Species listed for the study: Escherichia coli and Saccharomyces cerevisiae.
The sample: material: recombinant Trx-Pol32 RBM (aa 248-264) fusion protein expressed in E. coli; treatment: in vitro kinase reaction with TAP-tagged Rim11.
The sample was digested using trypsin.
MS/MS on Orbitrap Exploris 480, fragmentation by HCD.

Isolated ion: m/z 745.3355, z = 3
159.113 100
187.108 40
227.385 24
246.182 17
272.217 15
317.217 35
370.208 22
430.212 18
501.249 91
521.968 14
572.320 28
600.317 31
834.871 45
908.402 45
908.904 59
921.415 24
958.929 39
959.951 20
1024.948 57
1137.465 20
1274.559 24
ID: SVMTFGISHHTDETGSDAWR (confidence 0.90)
Mods: none | Chemical formula: C95H140N28O33S | Protein match: Delta-aminolevulinic acid dehydratase (hemB, P0ACB2) | Residues: 75-94 | Precursor neutral mass: 2232.985 Da | Order not shown by the fragments: S1-V2, G6-H9, T11-D12, E13-R20
Peak annotations: 159.113 [a2], 187.108 [b2], 834.871 [y15++], 908.402 [y16++], 908.904 [y16++ isotope], 921.415 [y8], 958.929 [y17++], 1137.465 [y10], 1274.559 [y11]